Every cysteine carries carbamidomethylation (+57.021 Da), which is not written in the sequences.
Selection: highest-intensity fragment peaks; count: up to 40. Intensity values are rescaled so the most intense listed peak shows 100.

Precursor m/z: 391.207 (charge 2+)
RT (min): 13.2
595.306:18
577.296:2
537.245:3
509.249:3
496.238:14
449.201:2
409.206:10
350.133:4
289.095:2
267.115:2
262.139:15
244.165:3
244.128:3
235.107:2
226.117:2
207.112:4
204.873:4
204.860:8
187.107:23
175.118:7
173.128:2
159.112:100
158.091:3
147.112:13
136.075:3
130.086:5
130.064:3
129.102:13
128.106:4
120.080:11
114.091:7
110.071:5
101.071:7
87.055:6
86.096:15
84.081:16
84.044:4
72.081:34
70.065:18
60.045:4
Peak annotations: 147.112: y1+, 262.139: y2+, 409.206: y3+, 496.238: y4+, 595.306: y5+, 187.107: b2+, 129.102: y1-H2O+, 130.086: y1-NH3+, 244.128: y2-H2O+, 577.296: y5-H2O+, 60.045: a1+, 159.112: a2+, 207.112: internal SF-CO, 235.107: internal SF, 350.133: internal SFD, 449.201: internal VSFD, 72.081: Imm-V, 84.081: Imm-K-NH3, 120.080: Imm-F
Likeliest peptide: SVVSFDK
Estimated probability: 0.99
Mods: none
Chemical formula: C35H56N8O12
Calculated monoisotopic mass: 780.4018 Da
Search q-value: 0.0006
Taxon: Mus musculus
Observed mass: 780.399 Da

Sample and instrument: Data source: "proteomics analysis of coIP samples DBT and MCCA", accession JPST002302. organism=Mus musculus. Conditions of this sample: genotype: wild type; treatment: anti-DBT antibody pull-down. Protease used: trypsin. Instrument: Q Exactive; fragmentation: HCD.